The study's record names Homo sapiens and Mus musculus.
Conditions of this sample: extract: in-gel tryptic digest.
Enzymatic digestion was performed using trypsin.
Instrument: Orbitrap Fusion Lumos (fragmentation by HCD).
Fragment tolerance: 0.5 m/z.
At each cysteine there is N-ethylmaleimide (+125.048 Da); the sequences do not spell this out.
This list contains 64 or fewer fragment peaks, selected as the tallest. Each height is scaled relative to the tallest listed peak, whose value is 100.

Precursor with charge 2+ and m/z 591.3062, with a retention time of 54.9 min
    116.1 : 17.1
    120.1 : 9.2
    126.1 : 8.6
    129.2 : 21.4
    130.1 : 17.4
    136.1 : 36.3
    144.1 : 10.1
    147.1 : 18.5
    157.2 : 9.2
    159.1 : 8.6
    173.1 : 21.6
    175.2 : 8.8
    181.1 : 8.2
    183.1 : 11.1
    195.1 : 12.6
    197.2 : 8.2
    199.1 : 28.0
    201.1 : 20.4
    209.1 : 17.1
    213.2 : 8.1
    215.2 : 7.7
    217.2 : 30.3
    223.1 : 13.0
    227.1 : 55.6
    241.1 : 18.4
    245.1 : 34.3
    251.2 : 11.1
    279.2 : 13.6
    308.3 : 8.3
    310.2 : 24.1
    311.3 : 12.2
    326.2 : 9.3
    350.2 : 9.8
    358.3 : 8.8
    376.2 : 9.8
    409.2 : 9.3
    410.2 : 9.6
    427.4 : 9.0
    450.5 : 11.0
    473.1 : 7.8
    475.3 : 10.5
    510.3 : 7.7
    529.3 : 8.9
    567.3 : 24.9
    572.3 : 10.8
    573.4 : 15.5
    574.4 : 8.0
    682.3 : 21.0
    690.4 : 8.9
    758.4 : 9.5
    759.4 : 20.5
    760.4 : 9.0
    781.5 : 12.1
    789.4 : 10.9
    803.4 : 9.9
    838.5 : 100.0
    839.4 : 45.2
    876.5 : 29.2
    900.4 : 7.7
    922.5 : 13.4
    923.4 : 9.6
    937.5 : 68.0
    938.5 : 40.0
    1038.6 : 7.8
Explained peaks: y1 +K = 147.1, y2 +Y = 310.2, y4 +SL = 510.3, y5 +G = 567.3, y6 +D = 682.3, y7 +V = 781.5, y8 +G = 838.5, y9 +V = 937.5, y10 +T = 1038.6, b1 +[+42.0106]-T = 144.1, b2 +T = 245.1, b8 = 759.4, y1-H2O = 129.2, b2-H2O = 227.1, b3-H2O = 326.2, a1 = 116.1, a2 = 217.2, imm Y = 136.1, b8 13C = 760.4, y8 13C = 839.4, y9 13C = 938.5
Candidate sequences: {"[+42.0106]-TTVGVDGSLYK": "moderate, 80%"}